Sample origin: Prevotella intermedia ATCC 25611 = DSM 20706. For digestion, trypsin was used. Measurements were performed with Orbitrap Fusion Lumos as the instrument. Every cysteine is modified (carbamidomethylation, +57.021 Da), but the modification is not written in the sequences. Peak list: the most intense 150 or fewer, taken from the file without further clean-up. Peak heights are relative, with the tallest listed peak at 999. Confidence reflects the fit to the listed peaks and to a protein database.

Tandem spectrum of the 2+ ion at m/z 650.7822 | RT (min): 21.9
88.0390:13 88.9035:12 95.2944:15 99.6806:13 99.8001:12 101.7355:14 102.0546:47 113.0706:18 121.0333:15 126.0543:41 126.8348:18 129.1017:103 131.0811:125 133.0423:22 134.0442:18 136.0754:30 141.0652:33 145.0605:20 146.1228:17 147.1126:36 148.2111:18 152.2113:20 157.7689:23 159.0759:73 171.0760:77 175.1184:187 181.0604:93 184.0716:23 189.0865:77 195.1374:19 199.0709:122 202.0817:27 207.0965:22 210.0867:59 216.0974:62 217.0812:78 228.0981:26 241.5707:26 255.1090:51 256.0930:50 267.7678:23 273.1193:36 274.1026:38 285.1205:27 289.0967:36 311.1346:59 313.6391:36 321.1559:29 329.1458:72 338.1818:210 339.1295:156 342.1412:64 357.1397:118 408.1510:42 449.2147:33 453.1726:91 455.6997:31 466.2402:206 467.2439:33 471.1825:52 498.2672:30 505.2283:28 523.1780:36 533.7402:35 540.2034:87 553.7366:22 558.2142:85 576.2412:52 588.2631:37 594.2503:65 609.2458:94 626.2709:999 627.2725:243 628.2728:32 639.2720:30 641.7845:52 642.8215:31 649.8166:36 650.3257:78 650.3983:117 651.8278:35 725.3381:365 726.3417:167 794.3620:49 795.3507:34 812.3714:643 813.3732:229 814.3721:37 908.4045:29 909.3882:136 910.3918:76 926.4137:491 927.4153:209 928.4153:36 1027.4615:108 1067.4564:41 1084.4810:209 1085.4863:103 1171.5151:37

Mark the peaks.
y1+ +R 175.1184
y2+ +Y 338.1818
y3+ +Q 466.2402
y4+ +C 626.2709
y5+ +V 725.3381
y6+ +S 812.3714
y7+ +N 926.4137
y8+ +T 1027.4615
y9+ +G 1084.4810
y10+ +S 1171.5151
b2+ +ES 217.0812
b3+ +G 274.1026
y2-NH3+ 321.1559
y3-NH3+ 449.2147
y4-NH3+ 609.2458
y6-H2O+ 794.3620
y6-NH3+ 795.3507
y7-H2O+ 908.4045
y7-NH3+ 909.3882
y8-H2O++ 505.2283
y9-NH3+ 1067.4564
y9-H2O++ 533.7402
b2-H2O+ 199.0709
b3-H2O+ 256.0930
b4-H2O+ 357.1397
b5-H2O+ 471.1825
b6-H2O+ 558.2142
a1+ 102.0546
a2+ 189.0865
internal GT-CO 131.0811
internal GT-H2O 141.0652
internal SG 145.0605
internal GT 159.0759
internal NS-H2O 184.0716
internal NS 202.0817
internal TN 216.0974
internal GTN-H2O 255.1090
internal GTN 273.1193
internal CQ 289.0967
C(cam) immonium 133.0423
Y immonium 136.0754
y3+ iso1 467.2439
y4+ iso1 627.2725
y4+ iso2 628.2728
y5+ iso1 726.3417
y6+ iso1 813.3732
y6+ iso2 814.3721
y7-NH3+ iso1 910.3918
y7+ iso1 927.4153
y7+ iso2 928.4153
y9+ iso1 1085.4863

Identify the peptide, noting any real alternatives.
ESGTNSVCQYR (confidence 99%)